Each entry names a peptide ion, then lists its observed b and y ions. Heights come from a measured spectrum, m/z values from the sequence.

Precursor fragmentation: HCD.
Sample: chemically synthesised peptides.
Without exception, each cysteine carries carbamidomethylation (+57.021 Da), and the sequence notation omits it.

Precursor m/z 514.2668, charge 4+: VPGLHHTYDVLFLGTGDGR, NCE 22
mz:1232.64 int:5 = b11+
mz:1119.56 int:3 = b10+
mz:1020.49 int:1 = b9+
mz:775.41 int:9 = b14++
mz:746.90 int:9 = b13++
mz:690.36 int:92 = b12++
mz:675.34 int:14 = y7+
mz:616.82 int:100 = b11++
mz:562.26 int:76 = y6+
mz:560.28 int:51 = b10++
mz:510.75 int:23 = b9++
mz:505.24 int:28 = y5+
mz:498.27 int:6 = b13+++
mz:404.19 int:25 = y4+
mz:347.17 int:4 = y3+
mz:338.17 int:5 = y7++
mz:281.63 int:6 = y6++
mz:253.12 int:6 = y5++
mz:232.14 int:11 = y2+
mz:197.13 int:5 = b2+

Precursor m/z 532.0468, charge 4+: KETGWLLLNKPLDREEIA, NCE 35
mz:1184.63 int:4 = y10+
mz:1070.58 int:6 = y9+
mz:962.02 int:6 = b16++
mz:942.49 int:100 = y8+
mz:941.55 int:3 = b8+
mz:845.44 int:6 = y7+
mz:828.46 int:10 = b7+
mz:762.44 int:7 = y13++
mz:732.35 int:8 = y6+
mz:715.38 int:53 = b6+
mz:705.90 int:54 = y12++
mz:679.38 int:4 = b17+++
mz:649.36 int:46 = y11++
mz:641.68 int:21 = b16+++
mz:617.33 int:10 = y5+
mz:602.29 int:74 = b5+
mz:592.82 int:24 = y10++
mz:592.35 int:6 = b10++
mz:535.80 int:30 = y9++
mz:471.75 int:8 = y8++
mz:433.24 int:8 = y11+++
mz:416.21 int:12 = b4+
mz:414.73 int:2 = b7++
mz:395.23 int:11 = b10+++
mz:359.19 int:7 = b3+
mz:358.19 int:2 = b6++
mz:301.65 int:10 = b5++
mz:258.14 int:13 = b2+
mz:203.14 int:13 = y2+

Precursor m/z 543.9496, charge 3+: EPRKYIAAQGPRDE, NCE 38
mz:956.48 int:3 = y9+
mz:929.52 int:3 = b8+
mz:858.48 int:5 = b7+
mz:843.40 int:43 = y8+
mz:787.45 int:5 = b6+
mz:772.36 int:52 = y7+
mz:750.90 int:2 = y13++
mz:701.32 int:47 = y6+
mz:674.36 int:12 = b5+
mz:573.26 int:100 = y5+
mz:516.24 int:23 = y4+
mz:511.30 int:5 = b4+
mz:465.26 int:3 = b8++
mz:419.19 int:4 = y3+
mz:394.23 int:3 = b6++
mz:383.20 int:3 = b3+
mz:351.16 int:1 = y6++
mz:337.68 int:3 = b5++
mz:287.14 int:3 = y5++
mz:263.09 int:2 = y2+
mz:258.62 int:4 = y4++
mz:148.06 int:3 = y1+

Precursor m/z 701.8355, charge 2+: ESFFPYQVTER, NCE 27
mz:1186.59 int:3 = y9+
mz:1039.52 int:13 = y8+
mz:892.45 int:100 = y7+
mz:795.40 int:8 = y6+
mz:632.34 int:7 = y5+
mz:520.26 int:16 = y8++
mz:511.22 int:3 = b4+
mz:504.28 int:6 = y4+
mz:446.73 int:34 = y7++
mz:405.21 int:6 = y3+
mz:364.15 int:21 = b3+
mz:304.16 int:1 = y2+
mz:217.08 int:6 = b2+
mz:175.12 int:2 = y1+

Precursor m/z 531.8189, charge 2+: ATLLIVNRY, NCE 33
mz:991.59 int:1 = y8+
mz:890.55 int:21 = y7+
mz:777.46 int:62 = y6+
mz:664.38 int:100 = y5+
mz:551.29 int:66 = y4+
mz:512.34 int:1 = b5+
mz:452.23 int:16 = y3+
mz:399.26 int:10 = b4+
mz:338.18 int:2 = y2+
mz:286.18 int:12 = b3+
mz:182.08 int:7 = y1+
mz:173.09 int:11 = b2+

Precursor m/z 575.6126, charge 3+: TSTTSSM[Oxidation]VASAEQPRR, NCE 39
mz:914.48 int:35 = y8+
mz:843.44 int:28 = y7+
mz:768.88 int:30 = y14++
mz:718.35 int:31 = y13++
mz:667.83 int:70 = y12++
mz:624.31 int:41 = y11++
mz:580.80 int:22 = y10++
mz:556.33 int:31 = y4+
mz:507.28 int:100 = y9++
mz:457.74 int:80 = y8++
mz:428.27 int:31 = y3+
mz:422.23 int:33 = y7++
mz:278.67 int:17 = y4++
mz:189.09 int:65 = b2+
mz:175.12 int:100 = y1+

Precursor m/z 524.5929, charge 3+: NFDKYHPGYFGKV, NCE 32
mz:1067.53 int:4 = y9+
mz:904.47 int:7 = y8+
mz:805.36 int:39 = b6+
mz:767.41 int:54 = y7+
mz:729.36 int:22 = y12++
mz:727.85 int:9 = b12++
mz:670.36 int:27 = y6+
mz:663.80 int:10 = b11++
mz:655.83 int:50 = y11++
mz:635.29 int:6 = b10++
mz:613.33 int:12 = y5+
mz:598.32 int:17 = y10++
mz:561.75 int:14 = b9++
mz:534.27 int:9 = y9++
mz:505.24 int:3 = b4+
mz:480.22 int:13 = b8++
mz:452.74 int:7 = y8++
mz:450.27 int:14 = y4+
mz:403.19 int:8 = b6++
mz:384.21 int:100 = y7++
mz:377.15 int:11 = b3+
mz:303.20 int:16 = y3+
mz:262.12 int:26 = b2+
mz:246.18 int:16 = y2+
mz:118.09 int:29 = y1+

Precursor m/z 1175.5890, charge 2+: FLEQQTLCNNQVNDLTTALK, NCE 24
mz:1704.86 int:40 = y15+
mz:1603.81 int:35 = y14+
mz:1490.73 int:100 = y13+
mz:1475.69 int:22 = b12+
mz:1330.70 int:40 = y12+
mz:1216.65 int:26 = y11+
mz:1102.61 int:34 = y10+
mz:1020.48 int:20 = b8+
mz:980.99 int:32 = y17++
mz:974.55 int:44 = y9+
mz:875.48 int:74 = y8+
mz:860.45 int:29 = b7+
mz:761.44 int:37 = y7+
mz:747.37 int:38 = b6+
mz:646.41 int:29 = y6+
mz:646.32 int:34 = b5+
mz:533.33 int:69 = y5+
mz:518.26 int:26 = b4+
mz:432.28 int:41 = y4+
mz:390.20 int:16 = b3+
mz:331.23 int:46 = y3+
mz:261.16 int:16 = b2+
mz:260.20 int:23 = y2+
mz:147.11 int:7 = y1+

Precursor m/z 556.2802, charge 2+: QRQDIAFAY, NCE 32
mz:930.48 int:24 = b8+
mz:859.44 int:58 = b7+
mz:712.37 int:100 = b6+
mz:641.34 int:25 = b5+
mz:584.31 int:2 = y5+
mz:528.25 int:33 = b4+
mz:430.22 int:2 = b7++
mz:413.23 int:1 = b3+
mz:400.19 int:3 = y3+
mz:356.69 int:10 = b6++
mz:321.17 int:8 = b5++
mz:285.17 int:3 = b2+
mz:264.63 int:4 = b4++
mz:253.12 int:39 = y2+
mz:182.08 int:66 = y1+

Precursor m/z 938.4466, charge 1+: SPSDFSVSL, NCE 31
mz:720.32 int:19 = b7+
mz:621.25 int:28 = b6+
mz:534.22 int:61 = b5+
mz:387.15 int:100 = b4+
mz:272.12 int:12 = b3+
mz:219.13 int:9 = y2+
mz:185.09 int:33 = b2+

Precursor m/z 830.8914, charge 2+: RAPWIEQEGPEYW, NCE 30
mz:1456.69 int:20 = b12+
mz:1433.64 int:2 = y11+
mz:1293.62 int:100 = b11+
mz:1164.58 int:1 = b10+
mz:1067.53 int:69 = b9+
mz:1010.51 int:61 = b8+
mz:908.38 int:3 = y7+
mz:881.46 int:32 = b7+
mz:780.32 int:2 = y6+
mz:753.40 int:45 = b6+
mz:728.85 int:4 = b12++
mz:651.28 int:13 = y5+
mz:647.31 int:11 = b11++
mz:624.36 int:67 = b5+
mz:594.26 int:20 = y4+
mz:582.79 int:6 = b10++
mz:534.27 int:13 = b9++
mz:511.28 int:29 = b4+
mz:505.76 int:4 = b8++
mz:441.24 int:2 = b7++
mz:377.21 int:2 = b6++
mz:368.16 int:97 = y2+
mz:325.20 int:2 = b3+
mz:228.15 int:41 = b2+
mz:205.10 int:62 = y1+

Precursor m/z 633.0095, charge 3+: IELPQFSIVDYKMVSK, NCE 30
mz:1444.75 int:1 = y12+
mz:1316.69 int:14 = y11+
mz:1169.62 int:10 = y10+
mz:1082.59 int:5 = y9+
mz:969.51 int:15 = y8+
mz:870.44 int:12 = y7+
mz:827.95 int:37 = y14++
mz:771.41 int:99 = y13++
mz:755.41 int:9 = y6+
mz:722.88 int:13 = y12++
mz:658.85 int:6 = y11++
mz:592.35 int:2 = y5+
mz:464.25 int:5 = y4+
mz:378.21 int:6 = y6++
mz:356.22 int:9 = b3+
mz:333.21 int:2 = y3+
mz:243.13 int:100 = b2+
mz:234.14 int:11 = y2+
mz:147.11 int:5 = y1+

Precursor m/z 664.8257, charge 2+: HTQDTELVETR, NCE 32
mz:1191.59 int:100 = y10+
mz:1090.54 int:98 = y9+
mz:1053.48 int:8 = b9+
mz:962.48 int:45 = y8+
mz:924.44 int:6 = b8+
mz:847.45 int:44 = y7+
mz:825.37 int:9 = b7+
mz:746.40 int:14 = y6+
mz:712.29 int:7 = b6+
mz:617.36 int:19 = y5+
mz:583.25 int:2 = b5+
mz:504.28 int:12 = y4+
mz:482.20 int:12 = b4+
mz:405.21 int:10 = y3+
mz:367.17 int:2 = b3+
mz:276.17 int:53 = y2+
mz:239.11 int:71 = b2+
mz:175.12 int:17 = y1+

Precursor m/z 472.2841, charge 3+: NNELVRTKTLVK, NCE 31
mz:689.46 int:3 = y6+
mz:650.90 int:88 = y11++
mz:634.87 int:7 = b11++
mz:593.88 int:100 = y10++
mz:529.36 int:83 = y9++
mz:472.82 int:45 = y8++
mz:460.31 int:24 = y4+
mz:423.28 int:12 = y7++
mz:359.27 int:9 = y3+
mz:358.14 int:12 = b3+
mz:246.18 int:40 = y2+
mz:229.09 int:24 = b2+
mz:147.11 int:81 = y1+